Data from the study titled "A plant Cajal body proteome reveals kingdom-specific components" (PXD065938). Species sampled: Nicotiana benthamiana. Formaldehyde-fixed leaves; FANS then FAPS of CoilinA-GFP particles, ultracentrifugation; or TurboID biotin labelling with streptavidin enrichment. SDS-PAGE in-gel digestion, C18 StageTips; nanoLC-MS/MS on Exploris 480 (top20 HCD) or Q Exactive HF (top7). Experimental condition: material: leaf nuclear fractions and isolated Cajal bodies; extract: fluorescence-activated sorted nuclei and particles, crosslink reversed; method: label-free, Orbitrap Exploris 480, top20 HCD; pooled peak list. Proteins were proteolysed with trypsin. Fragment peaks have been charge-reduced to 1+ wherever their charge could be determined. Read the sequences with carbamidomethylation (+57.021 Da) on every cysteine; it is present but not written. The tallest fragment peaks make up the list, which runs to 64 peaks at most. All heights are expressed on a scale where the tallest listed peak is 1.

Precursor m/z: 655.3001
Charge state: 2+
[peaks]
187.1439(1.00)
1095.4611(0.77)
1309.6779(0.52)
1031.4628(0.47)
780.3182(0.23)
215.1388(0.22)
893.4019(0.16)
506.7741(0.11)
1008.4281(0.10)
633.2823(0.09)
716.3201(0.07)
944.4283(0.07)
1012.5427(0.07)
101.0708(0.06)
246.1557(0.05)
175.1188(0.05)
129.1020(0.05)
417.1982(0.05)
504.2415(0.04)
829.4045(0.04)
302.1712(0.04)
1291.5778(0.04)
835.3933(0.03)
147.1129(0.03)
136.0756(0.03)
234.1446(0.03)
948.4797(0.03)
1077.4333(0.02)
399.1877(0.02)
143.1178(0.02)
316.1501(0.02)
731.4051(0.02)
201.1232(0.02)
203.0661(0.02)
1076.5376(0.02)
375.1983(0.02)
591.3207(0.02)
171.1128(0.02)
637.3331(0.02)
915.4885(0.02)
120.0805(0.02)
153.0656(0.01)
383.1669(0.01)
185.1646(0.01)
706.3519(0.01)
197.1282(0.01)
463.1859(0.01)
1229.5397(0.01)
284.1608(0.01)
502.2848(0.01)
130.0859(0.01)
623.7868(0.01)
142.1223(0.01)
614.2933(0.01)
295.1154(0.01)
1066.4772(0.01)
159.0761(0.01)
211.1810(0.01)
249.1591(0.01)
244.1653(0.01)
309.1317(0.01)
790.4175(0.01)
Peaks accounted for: y1 (175.1188) | a2 (187.1439) | b2-H2O (197.1282) | internal IS (201.1232) | internal SD (203.0661) | b2 (215.1388) | y2 (246.1557) | b3-H2O (284.1608) | b3 (302.1712) | internal ISD (316.1501) | y3 (375.1983) | b4-H2O (399.1877) | b4 (417.1982) | internal SDIM[Oxidation] (463.1859) | y4 (504.2415) | y5 (633.2823) | y6-CH4SO (716.3201) | y6 (780.3182) | y7-CH4SO (829.4045) | y7 (893.4019) | y8-CH4SO (944.4283) | y8 (1008.4281) | y9-CH4SO (1031.4628) | y9 (1095.4611)
Hits: {"TISDIM[Oxidation]EEEAR": "near certain, 99%"}
PTMs: oxidation on M6
Calculated monoisotopic mass: 1308.5867 Da
Intensity explained: 72%
Bond coverage: 9 of 10
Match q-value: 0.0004
Measured neutral mass: 1308.586 Da
Residues the ladder does not order: T1-I2